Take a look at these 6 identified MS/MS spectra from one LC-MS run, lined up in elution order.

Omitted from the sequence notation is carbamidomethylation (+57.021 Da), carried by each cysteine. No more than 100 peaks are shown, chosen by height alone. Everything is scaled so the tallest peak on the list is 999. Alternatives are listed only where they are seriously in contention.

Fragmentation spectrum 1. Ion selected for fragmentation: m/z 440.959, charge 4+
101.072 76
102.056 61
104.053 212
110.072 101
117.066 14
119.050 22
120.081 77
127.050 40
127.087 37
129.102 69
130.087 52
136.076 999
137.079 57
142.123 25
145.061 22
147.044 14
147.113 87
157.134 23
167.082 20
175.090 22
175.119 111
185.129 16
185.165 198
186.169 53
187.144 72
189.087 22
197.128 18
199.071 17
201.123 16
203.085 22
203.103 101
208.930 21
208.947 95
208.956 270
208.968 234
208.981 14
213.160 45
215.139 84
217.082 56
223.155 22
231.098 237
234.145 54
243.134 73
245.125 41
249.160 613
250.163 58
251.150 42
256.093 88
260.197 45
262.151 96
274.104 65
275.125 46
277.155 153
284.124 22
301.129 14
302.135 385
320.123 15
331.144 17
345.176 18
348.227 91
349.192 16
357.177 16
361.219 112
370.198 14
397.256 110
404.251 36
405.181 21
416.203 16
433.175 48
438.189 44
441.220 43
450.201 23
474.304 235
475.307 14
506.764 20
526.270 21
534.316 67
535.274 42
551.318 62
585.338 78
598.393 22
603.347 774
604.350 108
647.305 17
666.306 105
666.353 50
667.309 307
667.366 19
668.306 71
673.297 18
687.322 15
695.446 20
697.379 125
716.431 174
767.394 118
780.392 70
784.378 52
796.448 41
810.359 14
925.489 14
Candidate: TEAMQMGSEVYHHLK, probability 0.99
Order not shown by the fragments: T1-E2, Q5-M6
Fragment assignments:
- imm. Q, 101.072
- imm. E, 102.056
- imm. M, 104.053
- imm. H, 110.072
- y1-18, 129.102
- y1-17, 130.087
- imm. Y, 136.076
- imm. Y+i, 137.079
- y1, 147.113
- a2, 203.103
- b2, 231.098
- internal GSE-18, 256.093
- y2, 260.197
- internal GSE, 274.104
- b3-18, 284.124
- b3, 302.135
- internal AMQ, 331.144
- y5^2, 349.192
- y3, 397.256
- a4, 405.181
- b4, 433.175
- internal YHH, 438.189
- y8^2, 506.764
- y9-18^2, 526.270
- y4, 534.316
- y9^2, 535.274
- y5, 697.379
- y6, 796.448
- y7, 925.489

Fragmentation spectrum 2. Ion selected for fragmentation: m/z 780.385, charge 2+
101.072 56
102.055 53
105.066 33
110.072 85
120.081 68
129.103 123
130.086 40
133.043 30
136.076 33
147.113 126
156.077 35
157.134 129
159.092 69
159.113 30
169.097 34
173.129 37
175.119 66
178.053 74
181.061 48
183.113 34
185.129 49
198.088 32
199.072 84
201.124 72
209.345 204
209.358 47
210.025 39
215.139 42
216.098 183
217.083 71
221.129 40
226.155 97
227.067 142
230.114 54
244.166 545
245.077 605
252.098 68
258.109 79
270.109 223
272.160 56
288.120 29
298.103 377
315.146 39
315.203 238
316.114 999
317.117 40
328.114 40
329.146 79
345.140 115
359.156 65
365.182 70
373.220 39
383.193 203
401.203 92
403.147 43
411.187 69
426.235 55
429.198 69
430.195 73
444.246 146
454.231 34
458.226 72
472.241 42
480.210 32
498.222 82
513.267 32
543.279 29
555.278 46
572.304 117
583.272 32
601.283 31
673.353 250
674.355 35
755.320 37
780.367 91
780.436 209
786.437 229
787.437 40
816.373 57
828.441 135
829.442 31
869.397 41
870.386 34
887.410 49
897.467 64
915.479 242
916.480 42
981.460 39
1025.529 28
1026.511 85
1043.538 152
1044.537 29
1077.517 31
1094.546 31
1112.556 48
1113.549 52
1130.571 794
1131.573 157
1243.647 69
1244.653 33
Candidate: EDAISQELTQEAPK as its M+1 isotope, probability 0.99
Order not shown by the fragments: E1-D2
Fragment assignments:
- imm. Q, 101.072
- a1, 102.055
- y1-18, 129.103
- y1-17, 130.086
- y1, 147.113
- internal AI-28, 157.134
- internal AP, 169.097
- internal IS-28, 173.129
- internal IS-18, 183.113
- internal AI, 185.129
- internal SQ-18, 198.088
- internal IS, 201.124
- internal LT, 215.139
- internal SQ, 216.098
- a2, 217.083
- y2-18, 226.155
- b2-18, 227.067
- internal TQ, 230.114
- y2, 244.166
- b2, 245.077
- internal QE, 258.109
- internal AIS, 272.160
- a3, 288.120
- b3-18, 298.103
- y3, 315.203
- b3, 316.114
- b3+i, 317.117
- internal QEA, 329.146
- internal SQE, 345.140
- internal TQE, 359.156
- a4, 401.203
- b4-18, 411.187
- y4-18, 426.235
- b4, 429.198
- internal TQEA, 430.195
- y4, 444.246
- internal ISQE, 458.226
- internal QELT, 472.241
- b5-18, 498.222
- y9-18^2, 513.267
- y5-17, 555.278
- y5, 572.304
- y6, 673.353
- y6+i, 674.355
- b7-18, 755.320
- y7, 786.437
- y7+i, 787.437
- b8-17, 869.397
- y8-18, 897.467
- y8, 915.479
- y8+i, 916.480
- y9-18, 1025.529
- y9-17, 1026.511
- y9, 1043.538
- y9+i, 1044.537
- y10-18, 1112.556
- y10-17, 1113.549
- y10, 1130.571
- y10+i, 1131.573
- y11, 1243.647
- y11+i, 1244.653

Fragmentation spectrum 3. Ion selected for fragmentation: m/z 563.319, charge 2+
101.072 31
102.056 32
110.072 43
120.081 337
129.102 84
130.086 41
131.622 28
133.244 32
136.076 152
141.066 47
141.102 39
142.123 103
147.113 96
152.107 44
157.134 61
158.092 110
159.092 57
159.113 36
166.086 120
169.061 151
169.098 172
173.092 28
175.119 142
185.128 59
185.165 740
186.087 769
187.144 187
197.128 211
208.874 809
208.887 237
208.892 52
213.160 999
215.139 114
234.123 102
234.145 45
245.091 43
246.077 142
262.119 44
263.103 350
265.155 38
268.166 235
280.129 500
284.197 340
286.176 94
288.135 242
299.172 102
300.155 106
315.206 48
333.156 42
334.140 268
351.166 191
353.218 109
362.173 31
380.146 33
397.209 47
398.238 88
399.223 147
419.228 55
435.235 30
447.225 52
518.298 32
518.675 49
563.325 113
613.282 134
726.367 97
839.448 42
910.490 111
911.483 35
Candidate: LTALLSEYSK as its M+1 isotope, probability 0.90
Order not shown by the fragments: L1-T2, S6-E7
Fragment assignments:
- imm. E, 102.056
- y1-18, 129.102
- y1-17, 130.086
- imm. Y, 136.076
- y1, 147.113
- a2, 187.144
- b2-18, 197.128
- b2, 215.139
- y2, 234.145
- b3-18, 268.166
- b3, 286.176
- y3, 397.209
- y5, 613.282
- y6, 726.367
- y7, 839.448
- y8, 910.490

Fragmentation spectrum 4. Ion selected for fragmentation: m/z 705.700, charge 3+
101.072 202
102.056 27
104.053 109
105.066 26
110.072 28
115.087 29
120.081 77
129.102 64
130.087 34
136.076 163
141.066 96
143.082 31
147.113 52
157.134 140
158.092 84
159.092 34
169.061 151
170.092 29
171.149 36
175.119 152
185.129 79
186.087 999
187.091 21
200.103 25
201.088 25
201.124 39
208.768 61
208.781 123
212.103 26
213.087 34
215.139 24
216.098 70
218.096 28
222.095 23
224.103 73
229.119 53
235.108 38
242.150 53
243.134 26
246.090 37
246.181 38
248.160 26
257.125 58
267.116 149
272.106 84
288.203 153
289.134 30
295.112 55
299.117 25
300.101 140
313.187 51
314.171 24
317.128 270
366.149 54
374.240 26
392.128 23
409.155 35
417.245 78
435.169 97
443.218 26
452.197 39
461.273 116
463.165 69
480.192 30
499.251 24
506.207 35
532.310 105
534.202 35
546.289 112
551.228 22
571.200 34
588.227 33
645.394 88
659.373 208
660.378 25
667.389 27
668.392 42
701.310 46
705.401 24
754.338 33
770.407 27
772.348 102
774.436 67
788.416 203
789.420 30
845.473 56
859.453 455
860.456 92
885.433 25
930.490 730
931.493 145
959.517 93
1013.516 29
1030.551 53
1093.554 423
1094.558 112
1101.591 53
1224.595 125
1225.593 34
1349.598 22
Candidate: ALQGDTDALQAANAELASQVK as its M+1 isotope, probability 0.99
Order not shown by the fragments: A1-L2, G4-D7
Fragment assignments:
- imm. Q, 101.072
- imm. E, 102.056
- y1-18, 129.102
- y1-17, 130.087
- y1, 147.113
- a2, 157.134
- b2, 185.129
- y2, 246.181
- b3, 313.187
- y3, 374.240
- y4, 461.273
- y5, 532.310
- y6, 645.394
- b7, 701.310
- b8-18, 754.338
- b8, 772.348
- y7, 774.436
- y8, 845.473
- b9, 885.433
- y9, 959.517
- y10, 1030.551
- y11, 1101.591

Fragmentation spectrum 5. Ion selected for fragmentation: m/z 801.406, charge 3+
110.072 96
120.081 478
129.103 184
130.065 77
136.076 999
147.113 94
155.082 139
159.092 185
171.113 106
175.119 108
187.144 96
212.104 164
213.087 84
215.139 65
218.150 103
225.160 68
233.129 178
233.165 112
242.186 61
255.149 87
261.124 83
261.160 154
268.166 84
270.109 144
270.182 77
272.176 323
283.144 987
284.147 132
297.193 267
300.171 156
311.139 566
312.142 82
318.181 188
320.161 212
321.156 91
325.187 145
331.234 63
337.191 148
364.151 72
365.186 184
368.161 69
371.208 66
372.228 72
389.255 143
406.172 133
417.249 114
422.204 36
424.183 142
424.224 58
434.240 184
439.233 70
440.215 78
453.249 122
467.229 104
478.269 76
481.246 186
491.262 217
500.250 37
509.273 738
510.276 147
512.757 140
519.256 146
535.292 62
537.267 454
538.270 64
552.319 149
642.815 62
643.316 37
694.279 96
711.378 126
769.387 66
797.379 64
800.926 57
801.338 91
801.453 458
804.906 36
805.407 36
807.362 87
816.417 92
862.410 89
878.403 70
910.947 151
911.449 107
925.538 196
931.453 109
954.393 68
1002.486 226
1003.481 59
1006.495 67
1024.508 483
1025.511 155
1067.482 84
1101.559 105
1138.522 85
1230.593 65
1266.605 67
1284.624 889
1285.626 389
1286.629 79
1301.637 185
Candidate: YFLGVPDGPGLPYPSEHNELAK as its M+2 isotope, probability 0.99
Order not shown by the fragments: Y1-F2, P6-D7, G8-L11, P12-Y13, P14-E16, H17-E19
Fragment assignments:
- imm. H, 110.072
- imm. F, 120.081
- y1-18, 129.103
- imm. Y, 136.076
- y1, 147.113
- internal GPG, 212.104
- y2, 218.150
- internal PGL, 268.166
- internal PDG, 270.109
- internal LGV, 270.182
- a2, 283.144
- a2+i, 284.147
- b2, 311.139
- b2+i, 312.142
- internal FLG, 318.181
- internal GPGL, 325.187
- y3, 331.234
- internal FLGV, 417.249
- internal PDGPG, 424.183
- b3, 424.224
- a4, 453.249
- b4, 481.246
- y9^2, 512.757
- internal PDGPGL, 537.267
- internal PDGPGL+i, 538.270
- y11^2, 642.815
- y11^2+i, 643.316
- internal PSEHNE, 694.279
- y6, 711.378
- y15^2, 804.906
- y15^2+i, 805.407
- y17^2, 910.947
- y17^2+i, 911.449
- y9-18, 1006.495
- y9, 1024.508
- y9+i, 1025.511
- y11-18, 1266.605
- y11, 1284.624
- y11+i, 1285.626
- y11+2i, 1286.629

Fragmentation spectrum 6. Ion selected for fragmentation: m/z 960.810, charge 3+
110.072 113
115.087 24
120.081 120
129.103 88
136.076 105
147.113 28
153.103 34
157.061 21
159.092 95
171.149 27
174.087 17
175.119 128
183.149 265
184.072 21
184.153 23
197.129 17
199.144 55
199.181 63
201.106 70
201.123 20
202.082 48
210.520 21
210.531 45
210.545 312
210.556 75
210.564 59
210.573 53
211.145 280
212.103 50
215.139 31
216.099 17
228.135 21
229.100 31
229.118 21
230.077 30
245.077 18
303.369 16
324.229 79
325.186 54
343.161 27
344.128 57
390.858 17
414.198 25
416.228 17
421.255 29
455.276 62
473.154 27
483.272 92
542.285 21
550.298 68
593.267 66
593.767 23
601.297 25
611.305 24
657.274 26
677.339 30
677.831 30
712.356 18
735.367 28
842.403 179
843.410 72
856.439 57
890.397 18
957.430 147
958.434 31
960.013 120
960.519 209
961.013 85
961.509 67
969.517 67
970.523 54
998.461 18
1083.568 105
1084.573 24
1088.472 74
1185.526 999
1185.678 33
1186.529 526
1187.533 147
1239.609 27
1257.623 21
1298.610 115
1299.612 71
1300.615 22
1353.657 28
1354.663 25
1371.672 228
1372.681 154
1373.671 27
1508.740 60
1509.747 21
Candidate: VVFHPEFLNSSNPLLPMDYEEFVR as its M+1 isotope, probability 0.99
Order not shown by the fragments: F3-H4, P5-F7, P13-L14, Y19-E20, F22-V23
Fragment assignments:
- imm. H, 110.072
- imm. F, 120.081
- imm. Y, 136.076
- a2, 171.149
- internal NS-28, 174.087
- y1, 175.119
- internal PL-28, 183.149
- internal NS-18, 184.072
- internal PL-28+i, 184.153
- b2, 199.144
- internal PM-28, 201.106
- internal NS, 202.082
- internal PL, 211.145
- internal NP, 212.103
- internal LN, 228.135
- internal PM, 229.100
- internal PLL, 324.229
- internal NPL, 325.186
- internal PMD, 344.128
- y3, 421.255
- a4, 455.276
- b4, 483.272
- b9^2, 542.285
- y4, 550.298
- y9^2, 593.267
- y9^2+i, 593.767
- internal PEFLN, 601.297
- b12-18^2, 677.339
- b12-17^2, 677.831
- y6, 842.403
- y6+i, 843.410
- b7, 856.439
- y7, 957.430
- y7+i, 958.434
- b8, 969.517
- b8+i, 970.523
- b9, 1083.568
- b9+i, 1084.573
- y8, 1088.472
- y9, 1185.526
- y9+i, 1186.529
- y9+2i, 1187.533
- b11-18, 1239.609
- b11, 1257.623
- y10, 1298.610
- y10+i, 1299.612
- y10+2i, 1300.615
- b12-18, 1353.657
- b12-18+i, 1354.663
- b12, 1371.672
- b12+i, 1372.681
- y12, 1508.740
- y12+i, 1509.747

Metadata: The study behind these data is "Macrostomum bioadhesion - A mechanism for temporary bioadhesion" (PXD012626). The biological material was derived from Macrostomum lignano. The study identifies the proteins behind temporary adhesion in the flatworm Macrostomum lignano. Adhesive footprints from intact and tail-amputated worms, deglycosylated tail tissue, and lectin PNA pull-downs with blocked-lectin controls were analysed by LC-MS/MS after digestion with different proteases. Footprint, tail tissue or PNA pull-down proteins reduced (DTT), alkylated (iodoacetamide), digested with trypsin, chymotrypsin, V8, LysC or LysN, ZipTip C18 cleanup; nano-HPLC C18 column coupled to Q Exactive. Sample conditions: strain: DV1; material: tail tissue; extract: deglycosylated. Proteolysis was carried out with trypsin. MS instrument: Q Exactive | fragmentation: HCD.